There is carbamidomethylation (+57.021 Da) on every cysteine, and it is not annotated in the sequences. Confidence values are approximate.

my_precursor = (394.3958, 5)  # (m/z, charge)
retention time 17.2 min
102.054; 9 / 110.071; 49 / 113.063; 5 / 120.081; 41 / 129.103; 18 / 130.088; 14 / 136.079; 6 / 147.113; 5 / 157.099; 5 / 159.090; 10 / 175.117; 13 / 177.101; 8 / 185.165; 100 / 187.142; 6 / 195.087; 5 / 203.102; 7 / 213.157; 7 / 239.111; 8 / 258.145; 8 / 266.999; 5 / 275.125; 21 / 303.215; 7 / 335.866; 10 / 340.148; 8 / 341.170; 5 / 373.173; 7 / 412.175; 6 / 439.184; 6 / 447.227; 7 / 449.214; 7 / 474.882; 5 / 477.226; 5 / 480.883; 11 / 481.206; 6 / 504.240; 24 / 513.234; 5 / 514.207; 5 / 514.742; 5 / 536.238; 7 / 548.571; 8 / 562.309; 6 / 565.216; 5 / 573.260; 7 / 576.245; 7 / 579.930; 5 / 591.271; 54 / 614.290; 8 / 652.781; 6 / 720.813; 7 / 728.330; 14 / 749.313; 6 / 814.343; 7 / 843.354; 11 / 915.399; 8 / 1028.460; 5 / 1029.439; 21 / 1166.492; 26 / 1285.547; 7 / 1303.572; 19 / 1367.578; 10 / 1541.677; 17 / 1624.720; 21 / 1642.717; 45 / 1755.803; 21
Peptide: LVLTTHHHWDHSGGNEK 0.99
Molecular formula: C86H126N28O26 | Monoisotopic mass: 1966.9398 Da | Share of listed intensity explained: 69% | Bonds covered: 13 of 16 | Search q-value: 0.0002 | Source protein: hydroxyacylglutathione hydrolase (E5676_scaffold14G00370, A0A5A7VG17) | Observed mass: 1966.943 Da
Ions assigned:
m/z 185.165: a(2)
m/z 591.271: y(6)
m/z 110.071: immonium H
m/z 1642.717: y(14)
m/z 1166.492: y(10)
m/z 504.240: y(5)
m/z 275.125: int HH
m/z 1029.439: y(9)
m/z 1755.803: y(15)
m/z 1624.720: y(14)-H2O
m/z 1303.572: y(11)
m/z 129.103: y(1)-H2O
m/z 1541.677: y(13)
m/z 728.330: y(7)
m/z 130.088: y(1)-NH3
m/z 843.354: y(8)
m/z 480.883: y(12)³⁺
m/z 159.090: immonium W
m/z 102.054: immonium E
m/z 239.111: int TH
m/z 258.145: y(2)-H2O
m/z 447.227: y(4)
m/z 203.102: int TT
m/z 213.157: b(2)
m/z 573.260: y(6)-H2O
m/z 373.173: y(3)-NH3
m/z 1285.547: y(11)-H2O
m/z 720.813: y(12)²⁺
m/z 147.113: y(1)
m/z 513.234: int THHH

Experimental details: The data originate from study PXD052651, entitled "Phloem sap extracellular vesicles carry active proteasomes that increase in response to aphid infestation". Derived from Cucumis melo var. momordica. The study characterises the proteome of extracellular vesicles isolated from melon phloem sap and asks how it changes in response to aphid infestation. Vesicle samples from aphid-infested and non-infested plants were analysed; each run holds two pooled samples, with two runs per condition. Sample details: material: phloem sap extracellular vesicles. The protease here was trypsin. Acquisition was done on TripleTOF 5600.